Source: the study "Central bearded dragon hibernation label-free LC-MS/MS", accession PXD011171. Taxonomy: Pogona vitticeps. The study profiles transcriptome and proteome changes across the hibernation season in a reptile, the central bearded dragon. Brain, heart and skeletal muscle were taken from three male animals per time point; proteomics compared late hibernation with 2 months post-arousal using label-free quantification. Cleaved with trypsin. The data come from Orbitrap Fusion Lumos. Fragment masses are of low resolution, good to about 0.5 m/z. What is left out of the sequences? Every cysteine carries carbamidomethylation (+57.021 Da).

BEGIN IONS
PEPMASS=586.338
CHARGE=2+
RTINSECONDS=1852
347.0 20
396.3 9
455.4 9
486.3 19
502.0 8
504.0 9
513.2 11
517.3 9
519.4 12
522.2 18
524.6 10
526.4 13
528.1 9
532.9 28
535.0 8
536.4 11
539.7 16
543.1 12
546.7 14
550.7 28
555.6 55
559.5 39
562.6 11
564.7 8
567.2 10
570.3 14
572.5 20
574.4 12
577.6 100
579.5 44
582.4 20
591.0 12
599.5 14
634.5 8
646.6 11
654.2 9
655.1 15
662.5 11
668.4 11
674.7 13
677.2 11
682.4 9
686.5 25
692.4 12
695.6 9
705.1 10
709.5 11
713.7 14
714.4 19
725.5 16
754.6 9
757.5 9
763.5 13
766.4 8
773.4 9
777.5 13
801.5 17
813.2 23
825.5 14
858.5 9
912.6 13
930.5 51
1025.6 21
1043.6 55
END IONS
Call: KLEDNPKSLK (almost certain)
Elemental formula: C51H90N14O17 | Calculated mass: 1170.6608 Da | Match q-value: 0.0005 | Species: Pogona vitticeps | Stretches of unproven order: P6-K7
Labelled peaks: {"b4": 486.3, "y5": 572.5, "precursor-H2O++": 577.6, "b5-H2O": 582.4, "y6-H2O": 668.4, "y6": 686.5, "y7": 801.5, "b7": 825.5, "b8": 912.6, "y8": 930.5, "b9": 1025.6, "y9": 1043.6}